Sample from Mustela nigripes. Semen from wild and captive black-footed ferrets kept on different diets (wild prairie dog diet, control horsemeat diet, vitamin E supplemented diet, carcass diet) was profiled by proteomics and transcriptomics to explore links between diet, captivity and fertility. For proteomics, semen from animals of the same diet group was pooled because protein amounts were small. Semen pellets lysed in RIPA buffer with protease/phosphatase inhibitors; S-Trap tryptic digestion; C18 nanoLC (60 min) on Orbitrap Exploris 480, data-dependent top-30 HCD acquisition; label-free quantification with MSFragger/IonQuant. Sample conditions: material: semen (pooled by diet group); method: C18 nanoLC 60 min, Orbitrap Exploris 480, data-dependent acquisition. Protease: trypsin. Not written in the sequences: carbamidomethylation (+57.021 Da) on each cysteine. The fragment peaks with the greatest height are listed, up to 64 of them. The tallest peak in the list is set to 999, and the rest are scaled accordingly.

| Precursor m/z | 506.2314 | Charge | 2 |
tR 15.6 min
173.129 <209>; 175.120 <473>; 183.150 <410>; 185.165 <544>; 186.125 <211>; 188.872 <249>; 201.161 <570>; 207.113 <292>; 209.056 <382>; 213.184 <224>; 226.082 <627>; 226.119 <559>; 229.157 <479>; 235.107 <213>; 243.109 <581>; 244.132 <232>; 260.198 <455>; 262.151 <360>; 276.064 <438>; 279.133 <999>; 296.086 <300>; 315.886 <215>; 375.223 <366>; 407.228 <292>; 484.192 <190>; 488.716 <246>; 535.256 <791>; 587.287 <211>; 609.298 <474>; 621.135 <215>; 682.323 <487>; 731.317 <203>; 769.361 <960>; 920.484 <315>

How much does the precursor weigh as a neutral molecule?
It is 1010.448 Da, since (m/z − 1.00728) × 2 gives that value.

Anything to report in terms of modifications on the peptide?
Affirmative: deamidation on N6.

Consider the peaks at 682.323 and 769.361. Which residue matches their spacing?
The peaks are 87.038 apart, matching serine (S) with residue mass 87.032.

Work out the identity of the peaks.
260.198 = y2 +KL | 375.223 = y3 +N(+0.98) | 535.256 = y4 +C | 682.323 = y5 +F | 769.361 = y6 +S | 243.109 = b2 +NQ | 226.082 = b2-NH3

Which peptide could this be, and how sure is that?
1. NQSFCN(+0.98)KL, high

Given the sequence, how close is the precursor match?
Calc. m/z 506.2318, error -0.9 ppm.

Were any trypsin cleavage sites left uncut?
1 skipped, after K7.